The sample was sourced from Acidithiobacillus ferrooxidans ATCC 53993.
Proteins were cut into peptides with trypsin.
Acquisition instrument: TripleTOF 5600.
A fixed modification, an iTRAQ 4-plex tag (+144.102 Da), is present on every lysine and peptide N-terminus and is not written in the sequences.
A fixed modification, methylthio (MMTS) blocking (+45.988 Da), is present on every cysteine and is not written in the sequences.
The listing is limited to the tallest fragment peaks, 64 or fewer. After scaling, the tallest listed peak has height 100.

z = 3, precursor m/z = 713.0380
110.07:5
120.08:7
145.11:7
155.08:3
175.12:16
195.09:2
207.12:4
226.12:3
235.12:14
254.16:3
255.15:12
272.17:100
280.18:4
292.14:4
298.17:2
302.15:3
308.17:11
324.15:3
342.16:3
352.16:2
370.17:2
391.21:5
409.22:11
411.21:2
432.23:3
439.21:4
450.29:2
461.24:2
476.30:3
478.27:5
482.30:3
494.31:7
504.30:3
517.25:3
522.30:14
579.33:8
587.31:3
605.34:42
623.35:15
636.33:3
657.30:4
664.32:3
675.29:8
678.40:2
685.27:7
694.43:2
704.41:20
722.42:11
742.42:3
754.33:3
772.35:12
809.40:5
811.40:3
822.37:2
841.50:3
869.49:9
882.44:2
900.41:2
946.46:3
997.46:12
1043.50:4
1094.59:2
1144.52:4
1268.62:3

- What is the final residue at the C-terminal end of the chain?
  Arginine, R.

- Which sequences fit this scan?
  YTLTVFPGAPHGFFADPR
Probability: 99%

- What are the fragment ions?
  110.07 (imm H), 120.08 (imm F), 145.11 (cleaved tag), 155.08 (int. PG), 175.12 (y1), 207.12 (int. PH-CO), 226.12 (int. PGA), 235.12 (int. PH), 254.16 (y2-H2O), 255.15 (y2-NH3), 272.17 (y2), 280.18 (a1), 292.14 (int. PHG), 302.15 (int. FPG), 308.17 (b1), 391.21 (b2-H2O), 409.22 (b2), 439.21 (int. PHGF), 494.31 (a3), 504.30 (b3-H2O), 517.25 (int. PGAPHG), 522.30 (b3), 605.34 (b4-H2O), 623.35 (b4), 704.41 (b5-H2O), 722.42 (b5), 809.40 (y7), 841.50 (a6), 869.49 (b6), 946.46 (y8), 1043.50 (y9), 1094.59 (b9), 1268.62 (y12)

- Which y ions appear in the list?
  y1, y2, y7, y8, y9 and y12.

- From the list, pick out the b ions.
  b1, b2, b3, b4, b5, b6 and b9.